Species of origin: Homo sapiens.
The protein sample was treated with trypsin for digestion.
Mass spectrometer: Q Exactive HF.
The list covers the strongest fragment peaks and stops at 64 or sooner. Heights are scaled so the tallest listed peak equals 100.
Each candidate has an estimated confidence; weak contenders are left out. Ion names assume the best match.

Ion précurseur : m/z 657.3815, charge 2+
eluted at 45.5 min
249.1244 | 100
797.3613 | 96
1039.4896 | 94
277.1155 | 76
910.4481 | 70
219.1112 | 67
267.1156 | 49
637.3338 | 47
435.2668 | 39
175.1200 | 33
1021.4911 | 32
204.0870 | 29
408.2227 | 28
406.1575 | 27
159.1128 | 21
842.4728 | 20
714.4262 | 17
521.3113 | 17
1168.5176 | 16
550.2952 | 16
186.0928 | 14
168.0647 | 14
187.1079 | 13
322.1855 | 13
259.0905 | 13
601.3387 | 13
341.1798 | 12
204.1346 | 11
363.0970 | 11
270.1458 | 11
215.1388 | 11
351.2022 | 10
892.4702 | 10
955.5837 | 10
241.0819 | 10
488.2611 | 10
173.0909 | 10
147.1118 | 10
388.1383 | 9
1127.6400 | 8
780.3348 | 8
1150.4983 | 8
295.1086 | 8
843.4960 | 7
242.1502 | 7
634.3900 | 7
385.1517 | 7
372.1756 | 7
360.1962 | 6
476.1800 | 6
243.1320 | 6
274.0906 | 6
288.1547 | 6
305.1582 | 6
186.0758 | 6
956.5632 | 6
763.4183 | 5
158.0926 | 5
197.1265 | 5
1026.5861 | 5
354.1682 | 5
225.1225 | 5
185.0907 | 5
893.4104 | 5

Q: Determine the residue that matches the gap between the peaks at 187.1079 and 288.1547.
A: Difference 101.0468, in line with threonine (T) (residue mass 101.0477).

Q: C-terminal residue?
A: Arginine, written R.

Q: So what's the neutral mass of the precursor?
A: Multiplying (m/z − 1.00728) by 2 gives a neutral mass of 1312.748 Da.

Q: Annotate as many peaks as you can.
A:
- y1 +R, 175.12
- y3 +AN, 360.20
- y4 +Q, 488.26
- y5 +L, 601.34
- y6 +L, 714.43
- y7 +Q, 842.47
- y8 +L, 955.58
- y9 +A, 1026.59
- y10 +T, 1127.64
- b2 +SV, 187.11
- b3 +T, 288.15
- y1-NH3, 158.09
- b3-H2O, 270.15
- b4-H2O, 341.18
- a2, 159.11

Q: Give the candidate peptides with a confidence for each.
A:
#1 SVTALQLLQANR: near certain, 99%

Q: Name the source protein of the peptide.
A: Synaptic vesicle membrane protein VAT-1 homolog (VAT1, Q99536), residues 310 to 321.